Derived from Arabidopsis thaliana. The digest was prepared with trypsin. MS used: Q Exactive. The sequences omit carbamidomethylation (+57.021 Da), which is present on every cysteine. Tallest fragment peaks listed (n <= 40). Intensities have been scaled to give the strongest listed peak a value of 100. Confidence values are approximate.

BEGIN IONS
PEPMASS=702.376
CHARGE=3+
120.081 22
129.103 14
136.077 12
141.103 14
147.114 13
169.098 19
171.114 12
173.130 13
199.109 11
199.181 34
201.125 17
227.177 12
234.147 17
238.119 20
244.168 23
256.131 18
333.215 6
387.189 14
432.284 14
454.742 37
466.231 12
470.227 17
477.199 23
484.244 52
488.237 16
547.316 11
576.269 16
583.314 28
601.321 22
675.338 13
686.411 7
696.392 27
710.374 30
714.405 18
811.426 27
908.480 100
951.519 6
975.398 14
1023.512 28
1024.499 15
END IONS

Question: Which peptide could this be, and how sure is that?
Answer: LIGTDTIPASLDPTYDVVSK, probability 0.99

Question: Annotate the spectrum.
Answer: 147.114 (y1 +K); 234.147 (y2 +S); 333.215 (y3 +V); 432.284 (y4 +V); 547.316 (y5 +D); 710.374 (y6 +Y); 811.426 (y7 +T); 908.480 (y8 +P); 454.742 (y8 2+); 1023.512 (y9 +D); 227.177 (b2 +LI); 601.321 (b6); 714.405 (b7 +I); 129.103 (y1-H2O); 583.314 (b6-H2O); 696.392 (b7-H2O); 951.519 (b10-H2O); 199.181 (a2); 686.411 (a7); 141.103 (internal PA-CO); 169.098 (internal PA); 171.114 (internal IG); 173.130 (internal SL-CO); 199.109 (internal PT); 201.125 (internal SL); 238.119 (internal PAS-H2O); 256.131 (internal PAS); 387.189 (internal IGTD); 477.199 (internal DPTY); 484.244 (internal PASLD); 576.269 (internal PTYDV); 675.338 (internal PTYDVV); 136.077 (Imm-Y)

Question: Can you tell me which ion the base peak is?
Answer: The peak at m/z 908.480 belongs to y8, i.e. the last 8 residues (PTYDVVSK), charge 1+.